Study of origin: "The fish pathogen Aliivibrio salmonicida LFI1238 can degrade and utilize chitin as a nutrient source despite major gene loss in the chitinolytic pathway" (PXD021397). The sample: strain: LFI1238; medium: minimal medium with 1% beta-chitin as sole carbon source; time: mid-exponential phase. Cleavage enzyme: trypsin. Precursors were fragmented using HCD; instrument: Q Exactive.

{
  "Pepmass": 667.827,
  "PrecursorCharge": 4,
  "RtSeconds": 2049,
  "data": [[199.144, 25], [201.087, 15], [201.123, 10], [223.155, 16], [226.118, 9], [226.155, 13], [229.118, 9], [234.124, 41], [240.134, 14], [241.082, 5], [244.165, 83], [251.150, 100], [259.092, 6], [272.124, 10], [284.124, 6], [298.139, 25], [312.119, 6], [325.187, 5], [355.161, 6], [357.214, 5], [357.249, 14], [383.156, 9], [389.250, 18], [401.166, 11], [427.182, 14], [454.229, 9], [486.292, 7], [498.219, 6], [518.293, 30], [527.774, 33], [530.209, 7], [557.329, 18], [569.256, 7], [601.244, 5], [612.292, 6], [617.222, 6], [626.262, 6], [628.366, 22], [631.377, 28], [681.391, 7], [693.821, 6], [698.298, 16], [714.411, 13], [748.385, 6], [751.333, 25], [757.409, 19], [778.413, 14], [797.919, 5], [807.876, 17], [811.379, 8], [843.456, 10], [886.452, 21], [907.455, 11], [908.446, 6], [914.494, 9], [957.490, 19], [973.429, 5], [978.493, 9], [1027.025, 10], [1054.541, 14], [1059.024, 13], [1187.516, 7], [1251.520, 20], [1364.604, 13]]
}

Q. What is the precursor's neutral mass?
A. 2667.279 Da, where the mass equals 4 times (m/z − 1.00728).

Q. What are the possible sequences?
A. IHPGEAM(+15.99)DKDLYDLPAEEAAEIPK - 99%

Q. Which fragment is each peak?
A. y2 +PK 244.165; y3 +I 357.249; y4 +E 486.292; y5 +A 557.329; y6 +A 628.366; y7 +E 757.409; y8 +E 886.452; y9 +A 957.490; y10 +P 1054.541; y10^2 527.774; b2 +IH 251.150; b11^2 612.292; b12^2 +Y 693.821; b13^2 +D 751.333; b14^2 +L 807.876; y2-H2O 226.155; a2 223.155; int(EA) 201.087; int(DL-CO) 201.123; int(DL) 229.118; int(EE-H2O) 241.082; int(EE) 259.092; int(EAA) 272.124; int(PGE) 284.124; int(PAE) 298.139; int(PGEA) 355.161; int(KDL) 357.214; int(AEEA) 401.166; int(PAEE) 427.182; int(PAEEA) 498.219; int(PAEEAA) 569.256; int(PGEAM(+15.99)D) 617.222

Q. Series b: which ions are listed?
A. b2, b11, b12, b13 and b14.

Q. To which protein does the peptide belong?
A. Glutamine synthetase (glnA, B6EGQ9), residues 387 to 410.

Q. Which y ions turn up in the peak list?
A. y2, y3, y4, y5, y6, y7, y8, y9 and y10.

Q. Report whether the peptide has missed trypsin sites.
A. The number of missed sites is 1: after K9.